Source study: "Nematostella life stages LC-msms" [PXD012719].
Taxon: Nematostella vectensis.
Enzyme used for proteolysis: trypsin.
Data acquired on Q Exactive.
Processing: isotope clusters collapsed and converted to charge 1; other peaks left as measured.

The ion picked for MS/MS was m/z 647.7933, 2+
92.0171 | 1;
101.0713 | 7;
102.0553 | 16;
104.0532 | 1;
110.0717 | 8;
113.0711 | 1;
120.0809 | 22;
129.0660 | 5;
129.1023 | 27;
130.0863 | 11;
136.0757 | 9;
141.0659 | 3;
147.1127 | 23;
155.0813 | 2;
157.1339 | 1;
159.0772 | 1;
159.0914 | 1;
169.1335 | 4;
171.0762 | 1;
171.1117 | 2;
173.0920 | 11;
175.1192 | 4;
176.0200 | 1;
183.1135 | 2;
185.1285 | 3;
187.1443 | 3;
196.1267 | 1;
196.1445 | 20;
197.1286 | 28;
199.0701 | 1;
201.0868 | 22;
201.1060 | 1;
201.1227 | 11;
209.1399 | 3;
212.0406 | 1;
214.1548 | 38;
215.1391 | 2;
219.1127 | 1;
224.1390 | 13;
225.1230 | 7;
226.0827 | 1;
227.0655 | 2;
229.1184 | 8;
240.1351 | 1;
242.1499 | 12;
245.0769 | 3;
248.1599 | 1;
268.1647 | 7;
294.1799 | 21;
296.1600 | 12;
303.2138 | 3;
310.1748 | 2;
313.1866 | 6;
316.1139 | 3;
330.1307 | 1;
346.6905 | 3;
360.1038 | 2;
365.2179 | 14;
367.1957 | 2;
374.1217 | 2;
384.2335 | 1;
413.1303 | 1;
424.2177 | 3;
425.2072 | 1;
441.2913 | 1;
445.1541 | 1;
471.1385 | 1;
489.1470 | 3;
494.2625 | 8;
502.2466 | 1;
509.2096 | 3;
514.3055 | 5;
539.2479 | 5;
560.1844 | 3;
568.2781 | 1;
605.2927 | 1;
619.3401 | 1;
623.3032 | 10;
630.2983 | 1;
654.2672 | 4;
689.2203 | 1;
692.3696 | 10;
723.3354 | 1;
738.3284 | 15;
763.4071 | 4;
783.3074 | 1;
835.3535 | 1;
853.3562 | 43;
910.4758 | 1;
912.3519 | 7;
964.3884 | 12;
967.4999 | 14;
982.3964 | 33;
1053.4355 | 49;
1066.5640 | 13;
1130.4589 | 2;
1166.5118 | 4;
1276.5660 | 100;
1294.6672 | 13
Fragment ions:
- 1053.44: y9
- 853.36: y7
- 214.15: a2
- 982.40: y8
- 129.10: y1-H2O
- 147.11: y1
- 201.09: AE internal
- 120.08: F immonium
- 294.18: y2
- 102.06: E immonium
- 738.33: y6
- 365.22: y3
- 224.14: b2-H2O
- 242.15: b2
- 296.16: b3-NH3
- 964.39: y8-H2O
- 173.09: AE-CO internal
- 130.09: y1-NH3
- 623.30: y5
- 494.26: y4
- 225.12: b2-NH3
- 912.35: b8-H2O
- 101.07: a1
- 313.19: b3
- 539.25: b5-H2O
- 1166.51: y10
- 654.27: b6-H2O
- 245.08: ED internal
- 489.15: EDDE internal
- 316.11: AED internal
- 424.22: b4-H2O
- 185.13: LA internal
- 360.10: EDD internal
- 1130.46: b10-H2O
- 227.07: ED-H2O internal
- 374.12: DEE internal
- 605.29: y5-H2O
- 835.35: y7-H2O
- 425.21: b4-NH3
- 157.13: LA-CO internal
- 330.13: EEA internal
- 219.11: AF internal
- 783.31: b7-H2O
- 445.15: DEEA internal
Proposed sequence: QLAEDDEEAFK (0.99)
Formula: C55H83N13O23
Calculated monoisotopic mass: 1293.5725 Da
Cleavages seen: 10 of 10
Source protein: Large ribosomal subunit protein uL18 (NEMVEDRAFT_v1g236834, A7S1I9)
Position in protein: 210-220
Species: Nematostella vectensis
Neutral mass: 1293.572 Da
Stretches of unproven order: none